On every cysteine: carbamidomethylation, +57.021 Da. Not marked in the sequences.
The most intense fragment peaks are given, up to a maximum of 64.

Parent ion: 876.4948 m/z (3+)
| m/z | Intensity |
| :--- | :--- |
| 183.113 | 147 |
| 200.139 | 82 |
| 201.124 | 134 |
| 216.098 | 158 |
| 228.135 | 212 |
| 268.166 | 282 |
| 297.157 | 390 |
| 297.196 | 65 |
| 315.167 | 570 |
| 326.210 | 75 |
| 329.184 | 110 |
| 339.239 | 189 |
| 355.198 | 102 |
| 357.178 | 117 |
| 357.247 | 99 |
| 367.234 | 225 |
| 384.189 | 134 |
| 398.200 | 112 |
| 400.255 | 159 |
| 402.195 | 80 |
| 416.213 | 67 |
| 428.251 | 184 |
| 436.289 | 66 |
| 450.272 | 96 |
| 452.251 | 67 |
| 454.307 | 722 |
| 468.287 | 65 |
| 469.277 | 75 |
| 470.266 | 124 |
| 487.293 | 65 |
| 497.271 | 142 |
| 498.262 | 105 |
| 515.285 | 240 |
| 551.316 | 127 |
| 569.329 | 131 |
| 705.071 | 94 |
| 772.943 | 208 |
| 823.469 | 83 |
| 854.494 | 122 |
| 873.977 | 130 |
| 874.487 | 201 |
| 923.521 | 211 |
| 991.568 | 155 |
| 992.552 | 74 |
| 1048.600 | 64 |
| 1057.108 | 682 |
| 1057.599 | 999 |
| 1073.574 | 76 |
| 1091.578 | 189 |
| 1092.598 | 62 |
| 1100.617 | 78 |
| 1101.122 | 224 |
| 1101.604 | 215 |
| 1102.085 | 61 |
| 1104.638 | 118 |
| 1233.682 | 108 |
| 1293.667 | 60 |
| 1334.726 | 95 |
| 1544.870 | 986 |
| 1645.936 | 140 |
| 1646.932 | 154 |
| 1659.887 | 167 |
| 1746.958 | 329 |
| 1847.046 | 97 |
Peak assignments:
183.113 b2-H2O+
200.139 internal NL-CO
201.124 b2+
216.098 internal TN
228.135 internal NL
268.166 internal PGL
297.157 b3-H2O+
315.167 b3+
326.210 y6-NH3++
329.184 internal TNL
339.239 y3-H2O+
355.198 internal LSPG
357.247 y3+
367.234 internal PGLV
400.255 a4+
416.213 internal TNLS
428.251 b4+
454.307 y4+
497.271 b5-H2O+
498.262 b5-NH3+
515.285 b5+
569.329 internal PGLVTT
772.943 y14++
823.469 y15++
854.494 y8+
873.977 y16++
923.521 y17++
991.568 y9+
1048.600 y20-NH3++
1057.108 y20++
1100.617 y21++
1104.638 y10+
1233.682 y11+
1334.726 y12+
1544.870 y14+
1645.936 y15+
1646.932 y15+ isotope
1746.958 y16+
Peptide call: VTNLSPGLVTTPITELHADTLPPIK
ID confidence: confident
Modified residues: none; Precursor mass error: +1.7 ppm; Explained intensity: 69%; Cleavages seen: 15 of 24; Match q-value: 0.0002; Organism: Ramazzottius varieornatus; Measured neutral mass: 2626.463 Da; Residues whose order the peaks leave open: V1-T2, P6-L8, P12-I13, A18-L21, P23-K25

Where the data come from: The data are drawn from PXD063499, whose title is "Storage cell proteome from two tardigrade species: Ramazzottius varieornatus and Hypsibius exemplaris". Species in the dataset: Ramazzottius varieornatus and Hypsibius exemplaris. Sample conditions: material: storage cells; treatment: starved 48 h. The peptides come from proteins digested with trypsin. Precursors were fragmented using HCD; instrument: Orbitrap Exploris 480.